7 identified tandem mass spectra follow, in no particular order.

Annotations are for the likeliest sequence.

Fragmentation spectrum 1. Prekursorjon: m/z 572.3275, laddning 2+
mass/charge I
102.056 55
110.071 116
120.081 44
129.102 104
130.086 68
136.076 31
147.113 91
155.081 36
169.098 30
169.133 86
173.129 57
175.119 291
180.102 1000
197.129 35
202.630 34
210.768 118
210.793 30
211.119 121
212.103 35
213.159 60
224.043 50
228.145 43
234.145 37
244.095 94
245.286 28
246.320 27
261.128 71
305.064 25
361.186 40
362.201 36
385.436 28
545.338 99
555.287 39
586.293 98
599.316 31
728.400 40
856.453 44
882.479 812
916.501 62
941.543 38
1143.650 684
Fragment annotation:
175.119,y1 +R
545.338,y5
916.501,y8 +EIE
228.145,b2 +AR
599.316,b5 +EIE
856.453,b8 +ISG
211.119,b2-NH3
1143.650,prec
102.056,imm(E)
Best hit: AREIEISGIR
How sure: 90%
Lower-ranked matches: none found
Calculated monoisotopic mass: 1142.6408 Da
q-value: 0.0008
From protein: Probable N-acetyl-LL-diaminopimelate aminotransferase (dapX, P16524)
Observed mass: 1142.640 Da
Order not shown by the fragments: A1-R2, E3-E5, I6-G8

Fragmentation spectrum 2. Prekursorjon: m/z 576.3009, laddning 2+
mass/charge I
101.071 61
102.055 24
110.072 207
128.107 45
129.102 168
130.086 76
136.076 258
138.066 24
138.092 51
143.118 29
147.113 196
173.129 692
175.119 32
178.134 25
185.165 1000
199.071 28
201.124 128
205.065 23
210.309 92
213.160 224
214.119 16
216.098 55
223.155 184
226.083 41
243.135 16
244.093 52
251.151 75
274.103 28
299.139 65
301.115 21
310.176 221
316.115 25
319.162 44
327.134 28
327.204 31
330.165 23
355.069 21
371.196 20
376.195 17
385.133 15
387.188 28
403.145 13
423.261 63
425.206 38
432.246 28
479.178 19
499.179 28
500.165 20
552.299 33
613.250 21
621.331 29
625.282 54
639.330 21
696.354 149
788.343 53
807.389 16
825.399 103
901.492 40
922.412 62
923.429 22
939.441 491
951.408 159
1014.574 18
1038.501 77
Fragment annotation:
147.113,y1 +K
310.176,y2 +Y
423.261,y3 +L
552.299,y4 +E
639.330,y5 +S
696.354,y6 +G
825.399,y7 +E
939.441,y8 +N
1038.501,y9 +V
213.160,b2 +LV
327.204,b3 +N
129.102,y1-H2O
130.086,y1-NH3
621.331,y5-H2O
807.389,y7-H2O
922.412,y8-NH3
185.165,a2
214.119,int. VN
216.098,int. NE-CO
226.083,int. NE-H2O
243.135,int. EL
244.093,int. NE
274.103,int. EGS
301.115,int. NEG
330.165,int. SEL
387.188,int. GSEL
403.145,int. EGSE
102.055,imm(E)
136.076,imm(Y)
Best hit: LVNEGSELYK
How sure: 99%
Lower-ranked matches: none found
Calculated monoisotopic mass: 1150.5870 Da
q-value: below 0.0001
From protein: Choline dehydrogenase (gbsB, P71017)
Observed mass: 1150.587 Da
Order not shown by the fragments: none

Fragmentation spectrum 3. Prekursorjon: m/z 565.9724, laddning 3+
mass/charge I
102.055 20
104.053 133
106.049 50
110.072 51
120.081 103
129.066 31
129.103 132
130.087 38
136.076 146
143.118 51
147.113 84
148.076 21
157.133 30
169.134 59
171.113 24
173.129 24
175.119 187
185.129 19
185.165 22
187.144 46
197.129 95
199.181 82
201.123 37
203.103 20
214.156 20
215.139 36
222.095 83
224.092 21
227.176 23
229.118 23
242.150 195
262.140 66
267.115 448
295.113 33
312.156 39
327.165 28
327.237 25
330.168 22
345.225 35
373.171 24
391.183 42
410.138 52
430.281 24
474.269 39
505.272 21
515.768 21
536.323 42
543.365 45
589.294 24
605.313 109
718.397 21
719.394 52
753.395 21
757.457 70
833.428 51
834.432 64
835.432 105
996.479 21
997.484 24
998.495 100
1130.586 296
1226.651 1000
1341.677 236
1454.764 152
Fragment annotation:
175.119,y1 +R
345.225,y3 +VA
474.269,y4 +E
589.294,y5 +D
515.768,y9^2
1226.651,y11 +PV
1341.677,y12 +D
1454.764,y13 +I
129.066,b2 +AG
242.150,b3 +L
605.313,y11-NH3^2
214.156,a3
312.156,int. DPV
102.055,imm(E)
Best hit: AGLIDPVIGRDDEVAR
How sure: 99%
Lower-ranked matches: none found
Calculated monoisotopic mass: 1694.8951 Da
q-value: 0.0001
From protein: ATP-dependent Clp protease ATP-binding subunit ClpE (clpE, O31673)
Observed mass: 1694.895 Da
Order not shown by the fragments: A1-G2, P6-V7, I8-D11, V14-A15

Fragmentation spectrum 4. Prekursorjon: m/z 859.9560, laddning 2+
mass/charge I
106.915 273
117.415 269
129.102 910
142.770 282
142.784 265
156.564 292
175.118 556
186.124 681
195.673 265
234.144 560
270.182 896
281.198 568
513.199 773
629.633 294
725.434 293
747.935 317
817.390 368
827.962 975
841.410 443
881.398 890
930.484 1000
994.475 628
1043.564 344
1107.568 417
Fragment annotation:
175.118,y1 +R
881.398,y8
994.475,y9 +L
1107.568,y10 +I
186.124,b2 +GK
725.434,b8
930.484,y9-CH4SO
1043.564,y10-CH4SO
281.198,b3-H2O
827.962,prec-CH4SO^2
270.182,int. LGV
Best hit: GKLGANAILGVSM[+15.9949]AC[+71.0371]AR
How sure: 90%
Lower-ranked matches: none found
From protein: Enolase (eno, P37869)
Observed mass: 1717.897 Da

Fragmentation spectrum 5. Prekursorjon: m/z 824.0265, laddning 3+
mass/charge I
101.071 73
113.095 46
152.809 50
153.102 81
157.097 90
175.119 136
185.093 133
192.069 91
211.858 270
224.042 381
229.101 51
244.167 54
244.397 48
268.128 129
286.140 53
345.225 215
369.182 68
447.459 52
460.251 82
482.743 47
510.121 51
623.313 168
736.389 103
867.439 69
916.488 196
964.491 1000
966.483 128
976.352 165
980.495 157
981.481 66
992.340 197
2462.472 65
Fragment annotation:
175.119,y1 +R
345.225,y3 +AV
460.251,y4 +D
623.313,y5 +Y
867.439,y7 +ML
964.491,y8 +P
992.340,b8
157.097,int. PS-CO
185.093,int. PS
229.101,int. PM
268.128,int. PST-H2O
286.140,int. PST
101.071,imm(Q)
Best hit: YGHNEM[+15.9949]DEPSTTQPMLYDAVR
How sure: 90%
Lower-ranked matches: none found
Calculated monoisotopic mass: 2469.0577 Da
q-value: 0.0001
From protein: 2-oxoglutarate dehydrogenase E1 component (odhA, P23129)
Observed mass: 2469.058 Da
Order not shown by the fragments: Y1-E8, P9-Q13, M15-L16, A19-V20

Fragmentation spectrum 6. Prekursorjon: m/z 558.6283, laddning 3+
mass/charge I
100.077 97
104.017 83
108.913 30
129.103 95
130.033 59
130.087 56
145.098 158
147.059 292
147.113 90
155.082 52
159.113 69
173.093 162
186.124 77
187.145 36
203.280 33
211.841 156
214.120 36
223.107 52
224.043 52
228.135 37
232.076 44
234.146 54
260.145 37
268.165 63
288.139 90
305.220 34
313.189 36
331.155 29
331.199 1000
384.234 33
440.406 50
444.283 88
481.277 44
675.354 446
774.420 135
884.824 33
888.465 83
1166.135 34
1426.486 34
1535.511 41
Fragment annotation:
147.113,y1 +K
234.146,y2 +S
331.199,y3 +P
444.283,y4 +I
675.354,y6 +GC[+71.0371]
774.420,y7 +V
888.465,y8 +N
173.093,b2 +AT
129.103,y1-H2O
130.087,y1-NH3
313.189,y3-H2O
155.082,b2-H2O
268.165,b3-H2O
481.277,b6-H2O
145.098,a2
186.124,int. NV-CO
214.120,int. NV
228.135,int. LN
232.076,int. GC[+71.0371]
260.145,int. C[+71.0371]L-CO
288.139,int. C[+71.0371]L
Best hit: ATLGGVC[+71.0371]LNVGC[+71.0371]IPSK
How sure: 90%
Lower-ranked matches: none found
From protein: Dihydrolipoyl dehydrogenase (pdhD, P21880)
Observed mass: 1672.863 Da

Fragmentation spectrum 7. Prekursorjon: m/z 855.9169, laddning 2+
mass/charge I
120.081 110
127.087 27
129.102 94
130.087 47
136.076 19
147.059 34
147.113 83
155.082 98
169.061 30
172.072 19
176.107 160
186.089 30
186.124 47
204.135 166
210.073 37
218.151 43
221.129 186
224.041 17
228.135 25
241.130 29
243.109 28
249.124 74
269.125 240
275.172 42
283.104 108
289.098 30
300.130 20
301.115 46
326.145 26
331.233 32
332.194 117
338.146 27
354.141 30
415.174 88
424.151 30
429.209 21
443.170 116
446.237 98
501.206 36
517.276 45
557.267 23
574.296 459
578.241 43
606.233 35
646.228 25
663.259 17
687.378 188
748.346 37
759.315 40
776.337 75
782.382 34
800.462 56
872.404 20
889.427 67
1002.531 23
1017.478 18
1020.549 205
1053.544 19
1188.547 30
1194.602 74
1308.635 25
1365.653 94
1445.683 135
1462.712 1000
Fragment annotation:
147.113,y1 +K
204.135,y2 +G
275.172,y3 +A
332.194,y4 +G
446.237,y5 +N
517.276,y6 +A
574.296,y7 +G
687.378,y8 +I
800.462,y9 +L
1020.549,y11 +YG
1194.602,y12 +C[+71.0371]
1308.635,y13 +N
1365.653,y14 +G
1462.712,y15 +P
782.382,y16^2 +T
249.124,b2 +FT
129.102,y1-H2O
130.087,y1-NH3
186.124,y2-H2O
429.209,y5-NH3
557.267,y7-NH3
1445.683,y15-NH3
221.129,a2
127.087,int. PG-CO
155.082,int. PG
172.072,int. GN
186.089,int. AN
243.109,int. GAN
269.125,int. PGN
289.098,int. NC[+71.0371]
300.130,int. GANG
443.170,int. PGNC[+71.0371]
606.233,int. PGNC[+71.0371]Y
663.259,int. PGNC[+71.0371]YG
120.081,imm(F)
136.076,imm(Y)
Best hit: FTPGNC[+71.0371]YGLIGANGAGK
How sure: 90%
Lower-ranked matches: none found
From protein: Uncharacterized ABC transporter ATP-binding protein YkpA (ykpA, O31716)
Observed mass: 1709.819 Da

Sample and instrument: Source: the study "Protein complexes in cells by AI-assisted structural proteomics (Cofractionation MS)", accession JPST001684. The biological source of the sample is Bacillus subtilis subsp. subtilis str. 168. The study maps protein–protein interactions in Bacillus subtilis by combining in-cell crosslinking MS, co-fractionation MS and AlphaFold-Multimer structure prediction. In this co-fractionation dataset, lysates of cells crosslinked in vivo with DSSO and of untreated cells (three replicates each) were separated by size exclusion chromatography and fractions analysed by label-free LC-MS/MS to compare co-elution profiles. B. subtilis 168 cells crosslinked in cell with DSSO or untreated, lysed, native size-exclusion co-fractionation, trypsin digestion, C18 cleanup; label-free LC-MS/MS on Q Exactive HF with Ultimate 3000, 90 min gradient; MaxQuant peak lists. Proteins were digested with trypsin.